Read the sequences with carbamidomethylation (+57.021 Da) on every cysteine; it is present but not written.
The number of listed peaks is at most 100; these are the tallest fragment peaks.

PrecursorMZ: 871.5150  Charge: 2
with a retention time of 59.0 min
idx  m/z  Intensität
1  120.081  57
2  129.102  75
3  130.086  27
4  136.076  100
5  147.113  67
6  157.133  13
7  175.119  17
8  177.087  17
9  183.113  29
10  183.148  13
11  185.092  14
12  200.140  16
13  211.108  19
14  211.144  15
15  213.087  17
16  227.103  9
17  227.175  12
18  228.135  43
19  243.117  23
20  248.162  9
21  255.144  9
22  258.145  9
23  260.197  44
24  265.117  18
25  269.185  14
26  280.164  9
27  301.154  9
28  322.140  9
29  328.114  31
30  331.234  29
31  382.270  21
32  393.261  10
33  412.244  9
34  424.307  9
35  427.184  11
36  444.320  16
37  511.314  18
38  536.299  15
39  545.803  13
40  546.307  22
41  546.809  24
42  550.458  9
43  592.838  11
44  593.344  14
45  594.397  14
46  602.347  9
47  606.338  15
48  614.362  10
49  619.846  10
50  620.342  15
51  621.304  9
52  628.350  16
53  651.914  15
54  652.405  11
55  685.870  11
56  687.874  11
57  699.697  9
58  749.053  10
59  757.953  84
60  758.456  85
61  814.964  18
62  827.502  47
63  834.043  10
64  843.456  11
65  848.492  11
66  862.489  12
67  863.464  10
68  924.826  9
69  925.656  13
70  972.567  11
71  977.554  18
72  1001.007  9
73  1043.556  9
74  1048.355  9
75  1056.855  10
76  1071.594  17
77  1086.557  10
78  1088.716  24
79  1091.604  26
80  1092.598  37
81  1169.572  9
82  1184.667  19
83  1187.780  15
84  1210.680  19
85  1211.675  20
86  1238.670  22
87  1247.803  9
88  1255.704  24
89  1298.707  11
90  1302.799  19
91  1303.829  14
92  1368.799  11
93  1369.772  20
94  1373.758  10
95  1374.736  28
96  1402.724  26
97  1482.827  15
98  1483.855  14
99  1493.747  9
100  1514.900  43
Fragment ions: y1-18 (129.10), y1-17 (130.09), immonium Y (136.08), y1 (147.11), a2 (200.14), b2-17 (211.11), b2 (228.14), y2 (260.20), internal PDD (328.11), y3 (331.23), internal PDDV (427.18), y4 (444.32), y10(2+) (594.40), y11(2+) (651.91), y13(2+) (757.95), y13(2+) M+1 (758.46), y14(2+) (814.96), y8 (925.66), b9 (1086.56), y9 (1088.72), y10 (1187.78), b11 (1298.71), y11 (1302.80), b13 (1482.83), y13 (1514.90)
Matches:
  LNPDDVYIRVLLALK | 99%
Chemical formula: C81H136N20O22; Calculated monoisotopic mass: 1741.0138 Da; Intensity explained: 42%; Cleavages seen: 11 of 14; Neutral mass: 1741.015 Da; Order not fixed by the main ion series: P3-D4, I8-R9, V10-L11

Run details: Sample details: run type: standard. Fragmentation mode: HCD. These are synthetic peptides, not a digest.